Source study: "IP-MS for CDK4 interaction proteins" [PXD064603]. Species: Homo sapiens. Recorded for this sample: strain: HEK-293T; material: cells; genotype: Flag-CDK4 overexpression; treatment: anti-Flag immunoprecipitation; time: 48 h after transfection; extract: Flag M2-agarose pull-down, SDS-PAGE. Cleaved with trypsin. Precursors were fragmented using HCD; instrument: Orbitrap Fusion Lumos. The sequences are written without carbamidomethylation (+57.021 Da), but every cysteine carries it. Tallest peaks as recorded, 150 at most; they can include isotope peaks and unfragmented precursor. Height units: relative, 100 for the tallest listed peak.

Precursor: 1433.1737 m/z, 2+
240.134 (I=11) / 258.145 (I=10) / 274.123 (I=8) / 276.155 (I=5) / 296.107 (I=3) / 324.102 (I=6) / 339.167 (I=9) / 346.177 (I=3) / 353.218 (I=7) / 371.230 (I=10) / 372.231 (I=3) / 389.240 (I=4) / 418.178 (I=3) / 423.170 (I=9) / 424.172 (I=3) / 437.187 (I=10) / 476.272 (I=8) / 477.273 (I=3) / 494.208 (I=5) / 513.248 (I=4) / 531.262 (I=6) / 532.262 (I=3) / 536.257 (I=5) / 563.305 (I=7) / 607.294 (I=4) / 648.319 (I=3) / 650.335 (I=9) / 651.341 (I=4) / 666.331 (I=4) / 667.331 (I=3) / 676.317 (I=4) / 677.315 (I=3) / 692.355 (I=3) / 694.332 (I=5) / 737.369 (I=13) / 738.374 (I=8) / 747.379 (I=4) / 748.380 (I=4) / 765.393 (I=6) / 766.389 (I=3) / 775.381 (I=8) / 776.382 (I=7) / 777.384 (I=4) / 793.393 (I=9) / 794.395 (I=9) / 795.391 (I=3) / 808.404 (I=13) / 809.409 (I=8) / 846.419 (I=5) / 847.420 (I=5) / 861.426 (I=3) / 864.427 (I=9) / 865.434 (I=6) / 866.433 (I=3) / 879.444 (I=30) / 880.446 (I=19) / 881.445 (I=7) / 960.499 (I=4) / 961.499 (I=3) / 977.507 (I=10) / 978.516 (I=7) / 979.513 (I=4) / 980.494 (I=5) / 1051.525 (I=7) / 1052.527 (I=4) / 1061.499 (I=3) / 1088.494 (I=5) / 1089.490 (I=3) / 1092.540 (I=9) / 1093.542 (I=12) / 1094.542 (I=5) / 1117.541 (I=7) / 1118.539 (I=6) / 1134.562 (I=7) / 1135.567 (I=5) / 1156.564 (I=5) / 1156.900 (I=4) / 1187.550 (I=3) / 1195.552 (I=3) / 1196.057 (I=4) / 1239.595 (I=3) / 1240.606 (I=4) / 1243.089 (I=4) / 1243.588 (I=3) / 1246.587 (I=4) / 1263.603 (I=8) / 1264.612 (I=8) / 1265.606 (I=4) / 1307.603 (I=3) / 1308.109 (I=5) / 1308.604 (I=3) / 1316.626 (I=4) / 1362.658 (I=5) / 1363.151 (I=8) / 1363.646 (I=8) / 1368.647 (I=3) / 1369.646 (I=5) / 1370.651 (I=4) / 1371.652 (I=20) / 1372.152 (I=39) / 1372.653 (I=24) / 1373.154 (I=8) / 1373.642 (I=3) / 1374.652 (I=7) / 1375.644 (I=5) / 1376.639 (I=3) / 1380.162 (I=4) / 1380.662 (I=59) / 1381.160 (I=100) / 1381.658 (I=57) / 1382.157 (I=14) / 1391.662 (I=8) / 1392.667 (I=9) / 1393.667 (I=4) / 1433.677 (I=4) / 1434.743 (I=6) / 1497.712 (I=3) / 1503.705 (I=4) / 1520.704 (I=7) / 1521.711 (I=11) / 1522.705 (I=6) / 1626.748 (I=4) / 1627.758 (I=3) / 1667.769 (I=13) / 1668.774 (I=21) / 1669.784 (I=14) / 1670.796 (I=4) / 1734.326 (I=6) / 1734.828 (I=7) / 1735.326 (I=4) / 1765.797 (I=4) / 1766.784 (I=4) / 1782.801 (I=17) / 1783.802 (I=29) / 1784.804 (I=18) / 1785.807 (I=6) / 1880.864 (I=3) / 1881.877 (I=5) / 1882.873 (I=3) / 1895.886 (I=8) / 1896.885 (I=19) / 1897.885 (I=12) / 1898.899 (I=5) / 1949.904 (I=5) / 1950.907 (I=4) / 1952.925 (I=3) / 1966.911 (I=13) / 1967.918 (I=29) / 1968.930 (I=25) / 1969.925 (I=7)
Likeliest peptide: EKLCYVALDFEQEMAMVASSSSLEK
How sure: 99%
Formula: C123H197N29O43S3
Calculated monoisotopic mass: 2864.3282 Da
Precursor error: +1.6 ppm
Intensity explained: 27%
Cleavages seen: 19 of 24
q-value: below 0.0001
Protein match: POTE ankyrin domain family member J (POTEJ, P0CG39)
Annotation: 240.134 (b2-H2O) | 258.145 (b2) | 276.155 (y2) | 353.218 (b3-H2O) | 371.230 (b3) | 372.231 (b3 13C) | 389.240 (y3) | 423.170 (internal CYV) | 424.172 (internal CYV 13C) | 437.187 (internal LCY) | 476.272 (y4) | 477.273 (y4 13C) | 494.208 (internal CYVA) | 513.248 (b4-H2O) | 531.262 (b4) | 532.262 (b4 13C) | 536.257 (internal LCYV) | 563.305 (y5) | 650.335 (y6) | 651.341 (y6 13C) | 666.331 (a5) | 667.331 (a5 13C) | 676.317 (b5-H2O) | 677.315 (b5-H2O 13C) | 694.332 (b5) | 737.369 (y7) | 738.374 (y7 13C) | 765.393 (a6) | 775.381 (b6-H2O) | 776.382 (b6-H2O 13C) | 777.384 (b6-H2O 13C2) | 793.393 (b6) | 794.395 (b6 13C) | 808.404 (y8) | 809.409 (y8 13C) | 846.419 (b7-H2O) | 847.420 (b7-H2O 13C) | 864.427 (b7) | 865.434 (b7 13C) | 866.433 (b7 13C2) | 960.499 (b8-NH3) | 961.499 (b8-NH3 13C) | 977.507 (b8) | 978.516 (b8 13C) | 979.513 (b8 13C2) | 1092.540 (b9) | 1093.542 (b9 13C) | 1094.542 (b9 13C2) | 1195.552 (b21++) | 1196.057 (b21++ 13C) | 1239.595 (b10) | 1240.606 (y12) | 1368.647 (b11) | 1369.646 (y13) | 1370.651 (y13 13C) | 1497.712 (y14) | 1626.748 (y15) | 1627.758 (y15 13C)